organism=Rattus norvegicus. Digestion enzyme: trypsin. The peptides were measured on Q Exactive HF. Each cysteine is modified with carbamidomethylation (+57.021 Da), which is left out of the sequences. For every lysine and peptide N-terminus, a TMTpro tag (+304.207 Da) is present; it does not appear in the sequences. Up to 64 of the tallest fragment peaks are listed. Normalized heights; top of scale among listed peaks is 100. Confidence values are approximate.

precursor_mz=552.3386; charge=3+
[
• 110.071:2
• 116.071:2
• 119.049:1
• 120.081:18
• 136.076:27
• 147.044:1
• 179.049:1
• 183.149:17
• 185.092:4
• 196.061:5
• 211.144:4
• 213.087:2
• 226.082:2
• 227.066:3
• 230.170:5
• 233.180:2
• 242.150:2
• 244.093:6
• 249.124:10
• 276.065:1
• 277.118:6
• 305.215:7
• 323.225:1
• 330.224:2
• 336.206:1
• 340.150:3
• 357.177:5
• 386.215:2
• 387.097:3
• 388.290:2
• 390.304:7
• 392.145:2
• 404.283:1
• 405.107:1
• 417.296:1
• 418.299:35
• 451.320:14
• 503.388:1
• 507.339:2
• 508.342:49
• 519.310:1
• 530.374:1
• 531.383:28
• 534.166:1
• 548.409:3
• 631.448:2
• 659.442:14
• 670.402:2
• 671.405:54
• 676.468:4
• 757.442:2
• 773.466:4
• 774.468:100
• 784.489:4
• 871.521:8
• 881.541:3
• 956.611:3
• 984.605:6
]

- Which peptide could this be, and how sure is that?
  ILQDPIYGK
Conf.: 0.99

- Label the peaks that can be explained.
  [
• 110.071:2 unknown
• 116.071:2 unknown
• 119.049:1 unknown
• 120.081:18 unknown
• 136.076:27 immonium Y
• 147.044:1 unknown
• 179.049:1 unknown
• 183.149:17 internal-PI-CO
• 185.092:4 internal-DP-CO
• 196.061:5 unknown
• 211.144:4 internal-PI
• 213.087:2 internal-DP
• 226.082:2 unknown
• 227.066:3 unknown
• 230.170:5 unknown
• 233.180:2 unknown
• 242.150:2 internal-LQ
• 244.093:6 internal-QD
• 249.124:10 unknown
• 276.065:1 unknown
• 277.118:6 unknown
• 305.215:7 tag ion
• 323.225:1 unknown
• 330.224:2 unknown
• 336.206:1 y3²⁺
• 340.150:3 unknown
• 357.177:5 internal-LQD
• 386.215:2 unknown
• 387.097:3 unknown
• 388.290:2 unknown
• 390.304:7 a1
• 392.145:2 unknown
• 404.283:1 unknown
• 405.107:1 unknown
• 417.296:1 unknown
• 418.299:35 b1
• 451.320:14 y1
• 503.388:1 a2
• 507.339:2 unknown
• 508.342:49 y2
• 519.310:1 unknown
• 530.374:1 unknown
• 531.383:28 b2
• 534.166:1 unknown
• 548.409:3 unknown
• 631.448:2 a3
• 659.442:14 b3
• 670.402:2 unknown
• 671.405:54 y3
• 676.468:4 unknown
• 757.442:2 b4-NH3
• 773.466:4 unknown
• 774.468:100 b4
• 784.489:4 y4
• 871.521:8 b5
• 881.541:3 y5
• 956.611:3 a6
• 984.605:6 b6
]

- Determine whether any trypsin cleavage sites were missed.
  No.

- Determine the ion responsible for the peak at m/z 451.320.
  m/z 451.320 is due to y1, that is, the last residue (K), charge 1+.

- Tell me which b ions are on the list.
  b1, b2, b3, b4, b5 and b6.

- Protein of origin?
  VPS8 subunit of CORVET complex (Vps8, A0A8I5XWN5), residues 1193 to 1201; the same sequence is also encoded elsewhere (other genes: 1).